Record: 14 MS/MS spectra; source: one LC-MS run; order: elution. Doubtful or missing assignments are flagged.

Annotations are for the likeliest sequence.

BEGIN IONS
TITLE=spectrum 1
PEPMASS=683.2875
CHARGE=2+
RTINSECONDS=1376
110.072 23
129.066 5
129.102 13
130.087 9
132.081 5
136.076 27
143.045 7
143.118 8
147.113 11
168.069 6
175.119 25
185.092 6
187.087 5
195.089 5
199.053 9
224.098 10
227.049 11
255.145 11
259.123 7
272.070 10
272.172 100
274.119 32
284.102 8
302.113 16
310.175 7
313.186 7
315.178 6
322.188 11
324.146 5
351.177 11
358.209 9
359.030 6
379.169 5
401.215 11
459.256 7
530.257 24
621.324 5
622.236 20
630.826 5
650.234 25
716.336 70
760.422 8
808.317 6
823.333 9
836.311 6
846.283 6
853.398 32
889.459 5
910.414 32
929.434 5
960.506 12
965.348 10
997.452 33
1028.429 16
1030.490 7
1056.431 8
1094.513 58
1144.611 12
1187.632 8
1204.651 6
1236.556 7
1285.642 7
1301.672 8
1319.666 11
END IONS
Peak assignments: 175.119: y1+, 272.172: y2+, 401.215: y3+, 530.257: y4+, 716.336: y5+, 853.398: y6+, 910.414: y7+, 997.452: y8+, 1094.513: y9+, 272.070: b2+, 650.234: b6+, 836.311: b7+, 965.348: b8+, 255.145: y2-NH3+, 622.236: a6+, 808.317: a7+, 185.092: int PS, 195.089: int GH, 324.146: int HW, 110.072: immonium H
Putative IDs:
1) C(+57.02)Q(-17.03)PSGHWEEPR | 0.90

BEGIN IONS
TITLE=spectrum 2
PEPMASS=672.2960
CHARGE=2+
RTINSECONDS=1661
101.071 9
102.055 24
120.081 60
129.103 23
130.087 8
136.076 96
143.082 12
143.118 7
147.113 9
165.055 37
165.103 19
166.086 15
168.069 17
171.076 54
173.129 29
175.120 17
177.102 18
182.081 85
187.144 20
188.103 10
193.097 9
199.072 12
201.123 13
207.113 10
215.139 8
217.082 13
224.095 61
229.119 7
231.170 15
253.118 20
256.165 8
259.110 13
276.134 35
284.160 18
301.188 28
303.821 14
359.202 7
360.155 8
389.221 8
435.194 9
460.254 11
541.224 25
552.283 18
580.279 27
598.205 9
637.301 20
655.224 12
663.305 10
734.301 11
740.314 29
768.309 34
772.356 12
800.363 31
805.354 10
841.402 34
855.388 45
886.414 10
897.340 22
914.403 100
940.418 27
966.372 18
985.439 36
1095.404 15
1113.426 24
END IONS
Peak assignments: 231.170: y2+, 598.205: b5+, 655.224: b6+, 768.309: b7+, 1113.426: b10+, 966.372: b9-H2O+, 740.314: a7+, 102.055: immonium E
Putative IDs:
1) GENHC(+57.02)GIESEIV | 0.80

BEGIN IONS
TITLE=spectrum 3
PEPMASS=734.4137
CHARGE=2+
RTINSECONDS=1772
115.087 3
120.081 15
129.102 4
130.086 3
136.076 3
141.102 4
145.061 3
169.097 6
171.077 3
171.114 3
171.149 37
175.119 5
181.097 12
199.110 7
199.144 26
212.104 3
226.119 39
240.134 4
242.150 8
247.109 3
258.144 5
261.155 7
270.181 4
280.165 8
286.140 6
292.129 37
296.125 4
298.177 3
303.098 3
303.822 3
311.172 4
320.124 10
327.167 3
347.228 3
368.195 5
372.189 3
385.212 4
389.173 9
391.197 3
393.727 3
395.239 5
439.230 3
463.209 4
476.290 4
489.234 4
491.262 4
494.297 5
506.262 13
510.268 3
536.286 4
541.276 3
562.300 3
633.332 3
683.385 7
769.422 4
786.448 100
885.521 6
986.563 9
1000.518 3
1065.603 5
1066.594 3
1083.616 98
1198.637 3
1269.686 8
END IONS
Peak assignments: 175.119: y1+, 786.448: y7+, 393.727: y7++, 885.521: y8+, 986.563: y9+, 1083.616: y10+, 1198.637: y11+, 1269.686: y12+, 199.144: b2+, 270.181: b3+, 385.212: b4+, 769.422: y7-NH3+, 1065.603: y10-H2O+, 1066.594: y10-NH3+, 171.149: a2+, 171.114: int VA, 181.097: int PT-H2O, 199.110: int PT, 212.104: int PN, 280.165: int PTV-H2O, 286.140: int VAD, 298.177: int PTV, 311.172: int VPN
Putative IDs:
1) VVADPTVPNVTVTR | 0.99

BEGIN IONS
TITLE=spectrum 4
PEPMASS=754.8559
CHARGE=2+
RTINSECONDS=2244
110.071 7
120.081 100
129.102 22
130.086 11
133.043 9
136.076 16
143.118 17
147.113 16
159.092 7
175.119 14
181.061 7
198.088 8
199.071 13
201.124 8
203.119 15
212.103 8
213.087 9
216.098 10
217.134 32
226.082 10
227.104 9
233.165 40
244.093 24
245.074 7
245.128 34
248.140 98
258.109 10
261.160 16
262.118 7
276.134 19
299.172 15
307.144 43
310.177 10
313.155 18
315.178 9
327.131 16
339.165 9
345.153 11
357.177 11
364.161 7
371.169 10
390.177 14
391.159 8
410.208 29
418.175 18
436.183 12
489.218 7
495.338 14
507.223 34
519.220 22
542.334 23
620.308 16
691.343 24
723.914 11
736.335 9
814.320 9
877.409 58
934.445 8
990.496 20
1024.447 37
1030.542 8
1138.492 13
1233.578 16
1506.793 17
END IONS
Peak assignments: 147.113: y1+, 307.144: y2+, 436.183: y3+, 507.223: y4+, 620.308: y5+, 691.343: y6+, 877.409: y8+, 990.496: y9+, 1233.578: y11+, 276.134: b2+, 390.177: b3+, 519.220: b4+, 129.102: y1-H2O+, 130.086: y1-NH3+, 418.175: y3-H2O+, 489.218: y4-H2O+, 248.140: a2+, 216.098: int NE-CO, 226.082: int NE-H2O, 244.093: int NE, 258.109: int GEA, 262.118: int FN, 339.165: int NEL-H2O, 357.177: int NEL, 391.159: int FNE, 120.081: immonium F, 133.043: immonium C(cam)
Putative IDs:
1) (+57.02)-AFNELGEALAEC(+57.02)K | 0.70

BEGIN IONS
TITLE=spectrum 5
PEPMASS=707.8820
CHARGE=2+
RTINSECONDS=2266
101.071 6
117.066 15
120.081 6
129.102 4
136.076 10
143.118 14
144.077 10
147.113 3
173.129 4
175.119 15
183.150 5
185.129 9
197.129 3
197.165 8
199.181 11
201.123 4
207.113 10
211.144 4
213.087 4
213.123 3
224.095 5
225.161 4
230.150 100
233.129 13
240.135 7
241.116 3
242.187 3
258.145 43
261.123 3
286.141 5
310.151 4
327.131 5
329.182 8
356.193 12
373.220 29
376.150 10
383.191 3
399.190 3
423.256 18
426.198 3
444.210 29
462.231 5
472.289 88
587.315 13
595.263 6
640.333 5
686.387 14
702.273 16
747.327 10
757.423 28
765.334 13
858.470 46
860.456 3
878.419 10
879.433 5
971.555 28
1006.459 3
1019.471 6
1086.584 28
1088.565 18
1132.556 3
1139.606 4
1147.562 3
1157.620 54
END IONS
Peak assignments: 175.119: y1+, 373.220: y3+, 472.289: y4+, 587.315: y5+, 686.387: y6+, 757.423: y7+, 858.470: y8+, 971.555: y9+, 1086.584: y10+, 1157.620: y11+, 258.145: b2+, 329.182: b3+, 444.210: b4+, 1139.606: b11+, 356.193: y3-NH3+, 240.135: b2-H2O+, 426.198: b4-H2O+, 640.333: b6-H2O+, 117.066: a1+, 230.150: a2+, 185.129: int LA, 197.129: int VP, 286.141: int AVD
Putative IDs:
1) (+57.02)-SLADLTAVDVPTR | 0.60

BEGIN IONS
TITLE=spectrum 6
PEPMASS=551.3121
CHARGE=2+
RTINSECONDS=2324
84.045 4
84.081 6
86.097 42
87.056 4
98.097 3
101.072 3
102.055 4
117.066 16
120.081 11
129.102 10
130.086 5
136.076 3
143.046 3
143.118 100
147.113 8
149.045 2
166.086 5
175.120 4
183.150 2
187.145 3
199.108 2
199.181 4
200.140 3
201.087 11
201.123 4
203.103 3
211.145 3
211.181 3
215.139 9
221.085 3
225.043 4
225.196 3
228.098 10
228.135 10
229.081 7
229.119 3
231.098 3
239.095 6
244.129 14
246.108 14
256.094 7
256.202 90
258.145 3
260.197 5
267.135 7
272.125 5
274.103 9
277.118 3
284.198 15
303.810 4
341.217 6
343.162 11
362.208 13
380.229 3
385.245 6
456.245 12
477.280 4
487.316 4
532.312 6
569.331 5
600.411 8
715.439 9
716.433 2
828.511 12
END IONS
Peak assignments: 147.113: y1+, 260.197: y2+, 487.316: y4+, 600.411: y5+, 715.439: y6+, 828.511: y7+, 274.103: b2+, 129.102: y1-H2O+, 130.086: y1-NH3+, 256.094: b2-H2O+, 117.066: a1+, 246.108: a2+, 341.217: int LNL, 343.162: int DLN, 456.245: int IDLN, 84.045: immonium E-H2O, 84.081: immonium K-NH3, 86.097: immonium L/I, 87.056: immonium N, 102.055: immonium E
Putative IDs:
1) (+57.02)-SEIDLNLIK | 0.70

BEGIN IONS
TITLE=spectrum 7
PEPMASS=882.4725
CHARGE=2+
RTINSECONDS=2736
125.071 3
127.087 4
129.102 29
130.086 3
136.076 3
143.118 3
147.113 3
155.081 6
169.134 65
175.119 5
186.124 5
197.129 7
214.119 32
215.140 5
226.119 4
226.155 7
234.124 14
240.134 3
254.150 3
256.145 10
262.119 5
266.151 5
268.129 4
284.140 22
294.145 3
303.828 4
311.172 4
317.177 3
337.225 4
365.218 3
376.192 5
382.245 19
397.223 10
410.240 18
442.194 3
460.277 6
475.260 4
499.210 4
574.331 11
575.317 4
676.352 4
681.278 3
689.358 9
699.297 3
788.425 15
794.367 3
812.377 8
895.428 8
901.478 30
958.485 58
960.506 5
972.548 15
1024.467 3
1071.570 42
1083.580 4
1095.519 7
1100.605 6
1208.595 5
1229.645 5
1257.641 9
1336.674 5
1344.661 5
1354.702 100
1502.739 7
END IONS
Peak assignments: 147.113: y1+, 460.277: y4+, 676.352: y6+, 958.485: y9+, 1071.570: y10+, 1257.641: y11+, 1354.702: y12+, 214.119: b2+, 311.172: b3+, 410.240: b4+, 130.086: y1-NH3+, 129.102: a1+, 186.124: a2+, 382.245: a4+, 127.087: int GP-CO, 155.081: int GP, 169.134: int PV-CO, 197.129: int PV, 226.119: int PQ, 254.150: int GPV, 256.145: int PW-CO, 284.140: int PW, 397.223: int PWL, 442.194: int PQTD
Putative IDs:
1) (+57.02)-VGPVPWLGPQTDEAIK | 0.70

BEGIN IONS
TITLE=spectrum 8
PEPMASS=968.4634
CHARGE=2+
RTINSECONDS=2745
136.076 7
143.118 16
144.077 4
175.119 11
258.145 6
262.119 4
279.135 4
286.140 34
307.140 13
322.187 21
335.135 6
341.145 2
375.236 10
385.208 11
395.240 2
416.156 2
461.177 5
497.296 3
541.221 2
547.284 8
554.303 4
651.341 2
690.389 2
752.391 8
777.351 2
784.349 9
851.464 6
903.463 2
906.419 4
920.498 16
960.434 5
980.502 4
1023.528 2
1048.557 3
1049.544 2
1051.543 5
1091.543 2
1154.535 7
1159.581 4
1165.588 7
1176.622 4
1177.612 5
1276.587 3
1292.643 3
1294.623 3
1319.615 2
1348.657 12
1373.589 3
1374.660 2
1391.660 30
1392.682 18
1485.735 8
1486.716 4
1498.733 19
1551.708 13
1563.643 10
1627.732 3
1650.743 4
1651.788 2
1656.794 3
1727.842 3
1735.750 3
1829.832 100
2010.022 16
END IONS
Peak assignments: 175.119: y1+, 322.187: y2+, 651.341: y5+, 752.391: y6+, 851.464: y7+, 980.502: y8+, 1051.543: y9+, 1165.588: y10+, 1294.623: y11+, 1391.660: y12+, 1551.708: y13+, 286.140: b2+, 385.208: b3+, 1374.660: y12-NH3+, 143.118: a1+, 258.145: a2+, 341.145: int PEN, 541.221: int PENAE
Putative IDs:
1) (+57.02)-IDVC(+57.02)PENAEVTLTDFR | 0.70

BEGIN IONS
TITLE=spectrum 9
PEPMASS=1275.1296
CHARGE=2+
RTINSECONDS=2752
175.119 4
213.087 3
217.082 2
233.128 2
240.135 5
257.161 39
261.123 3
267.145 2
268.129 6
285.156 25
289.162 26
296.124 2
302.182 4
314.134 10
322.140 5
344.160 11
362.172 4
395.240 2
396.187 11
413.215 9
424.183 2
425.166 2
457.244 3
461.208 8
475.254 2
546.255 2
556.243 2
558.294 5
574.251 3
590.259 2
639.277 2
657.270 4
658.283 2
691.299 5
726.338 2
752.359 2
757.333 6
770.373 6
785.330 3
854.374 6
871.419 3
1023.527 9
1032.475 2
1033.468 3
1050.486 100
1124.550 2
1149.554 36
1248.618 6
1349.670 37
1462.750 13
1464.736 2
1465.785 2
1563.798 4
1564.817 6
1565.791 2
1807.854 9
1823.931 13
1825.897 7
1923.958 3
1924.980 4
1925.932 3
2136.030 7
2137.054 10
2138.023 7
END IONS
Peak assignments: 175.119: y1+, 289.162: y3+, 461.208: y5+, 590.259: y6+, 691.299: y7+, 854.374: y8+, 1050.486: y10+, 1149.554: y11+, 1248.618: y12+, 1349.670: y13+, 1462.750: y14+, 1563.798: y15+, 1823.931: y17+, 1924.980: y18+, 2137.054: y20+, 285.156: b2+, 413.215: b3+, 726.338: b6+, 1032.475: y10-H2O+, 1033.468: y10-NH3+, 1124.550: y21-NH3++, 267.145: b2-H2O+, 268.129: b2-NH3+, 396.187: b3-NH3+, 257.161: a2+, 213.087: int PD, 217.082: int DT, 233.128: int PY-CO, 261.123: int PY, 296.124: int PDT-H2O, 314.134: int PDT, 344.160: int TPY-H2O, 362.172: int TPY, 475.254: int PYTI, 574.251: int PDTPY
Putative IDs:
1) (+57.02)-NLQPDTPYTITVVPVYTEGDGGR | 0.70

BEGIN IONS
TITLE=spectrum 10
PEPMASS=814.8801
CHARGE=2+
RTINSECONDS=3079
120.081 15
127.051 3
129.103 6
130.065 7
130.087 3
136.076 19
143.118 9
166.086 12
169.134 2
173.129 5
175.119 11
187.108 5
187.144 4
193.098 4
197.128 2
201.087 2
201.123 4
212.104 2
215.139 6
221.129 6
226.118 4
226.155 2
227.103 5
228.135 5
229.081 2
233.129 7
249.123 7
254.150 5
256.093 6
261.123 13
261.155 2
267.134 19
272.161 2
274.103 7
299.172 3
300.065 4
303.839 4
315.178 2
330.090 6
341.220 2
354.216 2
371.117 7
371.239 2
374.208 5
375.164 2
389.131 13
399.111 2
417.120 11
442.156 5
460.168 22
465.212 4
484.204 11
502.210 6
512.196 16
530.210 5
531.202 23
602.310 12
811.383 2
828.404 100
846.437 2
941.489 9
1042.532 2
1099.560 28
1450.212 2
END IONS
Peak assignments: 175.119: y1+, 371.239: y3+, 602.310: y5+, 828.404: y7+, 941.489: y8+, 1042.532: y9+, 1099.560: y10+, 330.090: b2+, 417.120: b3+, 530.210: b4+, 354.216: y3-NH3+, 811.383: y7-NH3+, 399.111: b3-H2O+, 512.196: b4-H2O+, 389.131: a3+, 502.210: a4+, 169.134: int PV-CO, 173.129: int SI-CO, 187.144: int TI-CO, 197.128: int PV, 201.087: int EA, 201.123: int SI, 215.139: int TI, 227.103: int PE, 254.150: int IGT-H2O, 272.161: int IGT
Putative IDs:
1) C(+39.99)WSIGTIPEAC(+57.02)PVR | 0.75

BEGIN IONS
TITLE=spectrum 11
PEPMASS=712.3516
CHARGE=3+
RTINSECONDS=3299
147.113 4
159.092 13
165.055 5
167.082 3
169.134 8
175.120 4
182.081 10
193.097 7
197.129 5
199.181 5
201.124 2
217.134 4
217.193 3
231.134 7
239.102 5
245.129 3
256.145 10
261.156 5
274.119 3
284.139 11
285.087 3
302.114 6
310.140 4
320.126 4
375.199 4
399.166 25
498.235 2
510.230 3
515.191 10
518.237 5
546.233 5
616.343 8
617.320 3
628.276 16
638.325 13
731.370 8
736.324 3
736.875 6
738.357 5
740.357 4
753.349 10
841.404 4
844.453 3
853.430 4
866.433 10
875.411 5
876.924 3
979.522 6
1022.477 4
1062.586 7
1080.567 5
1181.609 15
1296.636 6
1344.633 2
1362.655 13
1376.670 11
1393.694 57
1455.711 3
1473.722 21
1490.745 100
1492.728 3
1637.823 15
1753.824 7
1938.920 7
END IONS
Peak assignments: 147.113: y1+, 261.156: y2+, 375.199: y3+, 616.343: y5+, 753.349: y6+, 866.433: y7+, 979.522: y8+, 1080.567: y9+, 1181.609: y10+, 1296.636: y11+, 1393.694: y12+, 1490.745: y13+, 1637.823: y14+, 876.924: y15++, 1938.920: y16+, 197.129: b2+, 498.235: b4+, 736.324: y6-NH3+, 1376.670: y12-NH3+, 1473.722: y13-NH3+, 736.875: y13-H2O++, 169.134: a2+, 217.134: int FP-CO, 245.129: int FP, 256.145: int PW-CO, 274.119: int WD-CO, 284.139: int PW, 302.114: int WD, 310.140: int PPD, 399.166: int PWD, 546.233: int PWDF, 159.092: immonium W
Putative IDs:
1) VPWDFPPDTTLLDLQNNK plus a sodium ion in place of a proton (+21.982 Da), site not determined | 0.90

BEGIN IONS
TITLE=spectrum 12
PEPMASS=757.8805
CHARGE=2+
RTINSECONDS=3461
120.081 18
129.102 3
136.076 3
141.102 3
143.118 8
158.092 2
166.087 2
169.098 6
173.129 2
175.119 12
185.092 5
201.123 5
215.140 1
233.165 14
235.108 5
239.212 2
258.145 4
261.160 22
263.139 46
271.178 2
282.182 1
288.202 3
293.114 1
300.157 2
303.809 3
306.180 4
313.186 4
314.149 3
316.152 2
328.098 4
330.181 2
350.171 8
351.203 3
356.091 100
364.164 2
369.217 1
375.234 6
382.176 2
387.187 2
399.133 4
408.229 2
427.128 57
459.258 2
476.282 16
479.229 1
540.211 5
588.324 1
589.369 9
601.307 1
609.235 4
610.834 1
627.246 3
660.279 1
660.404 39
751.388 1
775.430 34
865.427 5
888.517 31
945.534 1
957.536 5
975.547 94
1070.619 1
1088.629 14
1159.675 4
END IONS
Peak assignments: 175.119: y1+, 288.202: y2+, 375.234: y3+, 476.282: y4+, 589.369: y5+, 660.404: y6+, 775.430: y7+, 888.517: y8+, 975.547: y9+, 1088.629: y10+, 1159.675: y11+, 356.091: b3+, 427.128: b4+, 540.211: b5+, 627.246: b6+, 158.092: y1-NH3+, 271.178: y2-NH3+, 459.258: y4-NH3+, 957.536: y9-H2O+, 1070.619: y10-H2O+, 609.235: b6-H2O+, 328.098: a3+, 399.133: a4+, 141.102: int PA-CO, 169.098: int PA, 173.129: int LS-CO, 201.123: int LS, 215.140: int IT, 282.182: int PAL, 300.157: int LDA, 316.152: int SLD, 387.187: int SLDA
Putative IDs:
1) C(+39.99)DPALSLDAITSLR | 0.70

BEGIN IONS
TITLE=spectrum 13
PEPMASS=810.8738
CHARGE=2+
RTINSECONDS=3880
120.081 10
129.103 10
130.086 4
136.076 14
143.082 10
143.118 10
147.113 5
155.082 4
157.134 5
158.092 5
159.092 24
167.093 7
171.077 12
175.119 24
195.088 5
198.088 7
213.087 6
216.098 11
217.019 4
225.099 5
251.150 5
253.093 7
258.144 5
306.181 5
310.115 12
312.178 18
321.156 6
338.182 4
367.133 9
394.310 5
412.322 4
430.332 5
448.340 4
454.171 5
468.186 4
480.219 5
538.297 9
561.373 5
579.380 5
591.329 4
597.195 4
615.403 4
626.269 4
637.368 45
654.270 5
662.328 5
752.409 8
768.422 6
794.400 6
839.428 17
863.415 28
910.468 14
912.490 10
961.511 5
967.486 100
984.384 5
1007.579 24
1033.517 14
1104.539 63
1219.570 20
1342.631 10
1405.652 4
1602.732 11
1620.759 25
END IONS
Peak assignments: 175.119: y1+, 338.182: y2+, 538.297: y4+, 637.368: y5+, 839.428: y7+, 910.468: y8+, 967.486: y9+, 1104.539: y10+, 1219.570: y11+, 1405.652: y12+, 216.098: b2+, 654.270: b5+, 984.384: b9+, 158.092: y1-NH3+, 321.156: y2-NH3+, 198.088: b2-H2O+, 626.269: a5+, 167.093: int HG-CO, 195.088: int HG, 225.099: int DH-CO, 253.093: int DH, 310.115: int DHG, 136.076: immonium Y, 159.092: immonium W
Putative IDs:
1) (+57.02)-GTWDHGASDVSLYR | 0.70

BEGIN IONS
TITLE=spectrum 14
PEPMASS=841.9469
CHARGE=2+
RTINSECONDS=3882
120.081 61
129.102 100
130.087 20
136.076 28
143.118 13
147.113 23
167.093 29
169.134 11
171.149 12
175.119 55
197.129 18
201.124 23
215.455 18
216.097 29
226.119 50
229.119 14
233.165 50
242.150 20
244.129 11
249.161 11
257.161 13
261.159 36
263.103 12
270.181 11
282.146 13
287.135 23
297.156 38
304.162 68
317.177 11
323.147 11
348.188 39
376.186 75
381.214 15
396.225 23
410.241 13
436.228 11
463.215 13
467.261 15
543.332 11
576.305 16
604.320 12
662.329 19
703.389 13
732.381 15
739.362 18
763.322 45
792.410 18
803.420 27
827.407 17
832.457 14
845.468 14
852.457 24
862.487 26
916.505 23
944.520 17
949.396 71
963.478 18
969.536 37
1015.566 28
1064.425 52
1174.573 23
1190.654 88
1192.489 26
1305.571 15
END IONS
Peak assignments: 147.113: y1+, 261.159: y2+, 348.188: y3+, 463.215: y4+, 576.305: y5+, 739.362: y6+, 792.410: y13++, 197.129: b2+, 396.225: b4+, 703.389: b6+, 129.102: y1-H2O+, 130.087: y1-NH3+, 244.129: y2-NH3+, 963.478: y8-NH3+, 169.134: a2+, 297.156: int PQA, 410.241: int PQAI, 436.228: int IH(+57.02)Q, 604.320: int PQAIH(+57.02), 732.381: int PQAIH(+57.02)Q, 136.076: immonium Y
Putative IDs:
1) VPQAIH(+57.02)QLYLDSNK | 0.75

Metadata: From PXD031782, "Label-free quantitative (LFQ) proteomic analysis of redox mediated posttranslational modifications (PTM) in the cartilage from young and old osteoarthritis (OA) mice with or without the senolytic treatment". Species: Mus musculus. Peptides were generated by digestion with trypsin. Tandem mass spectra were obtained on Q Exactive HF.